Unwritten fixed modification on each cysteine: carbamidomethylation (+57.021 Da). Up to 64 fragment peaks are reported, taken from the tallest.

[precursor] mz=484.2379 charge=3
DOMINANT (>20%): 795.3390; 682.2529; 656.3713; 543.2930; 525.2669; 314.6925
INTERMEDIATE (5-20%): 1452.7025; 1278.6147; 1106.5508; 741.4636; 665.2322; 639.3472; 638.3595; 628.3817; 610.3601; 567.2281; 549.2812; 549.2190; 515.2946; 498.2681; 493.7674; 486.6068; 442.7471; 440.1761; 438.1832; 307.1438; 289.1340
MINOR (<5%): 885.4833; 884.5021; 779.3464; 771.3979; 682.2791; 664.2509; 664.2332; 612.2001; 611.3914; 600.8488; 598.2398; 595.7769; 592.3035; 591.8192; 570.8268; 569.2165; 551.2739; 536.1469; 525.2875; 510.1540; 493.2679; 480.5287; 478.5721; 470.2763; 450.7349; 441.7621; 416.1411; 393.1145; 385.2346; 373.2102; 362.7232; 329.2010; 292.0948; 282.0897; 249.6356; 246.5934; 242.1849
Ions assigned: 289.13 (y2-18); 307.14 (y2); 385.23 (b6^2+); 438.18 (y3); 442.75 (b7^2+); 478.57 (prec-17^3+); 498.27 (b8-18^2+); 515.29 (a4); 525.29 (b4-18); 536.15 (int DEMC); 543.29 (b4); 549.22 (y4-18); 567.23 (y4); 628.38 (a5); 638.36 (b5-18); 639.35 (b5-17); 656.37 (b5); 664.25 (y5-18); 665.23 (y5-17); 682.25 (y5); 795.34 (y6)
Peptide call: KREEILDEMCK [very strong, 99%]
Modifications: only the fixed ones
Calculated mass: 1449.6956 Da
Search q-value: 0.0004
Measured neutral mass: 1449.692 Da

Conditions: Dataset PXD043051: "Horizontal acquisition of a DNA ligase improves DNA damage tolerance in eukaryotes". This sample is of Adineta vaga origin. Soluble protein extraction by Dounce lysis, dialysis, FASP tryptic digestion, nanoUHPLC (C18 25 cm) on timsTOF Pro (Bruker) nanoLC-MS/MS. Recorded for this sample: material: whole animal soluble protein extract. The protease here was trypsin. Tandem mass spectra were obtained on timsTOF Pro.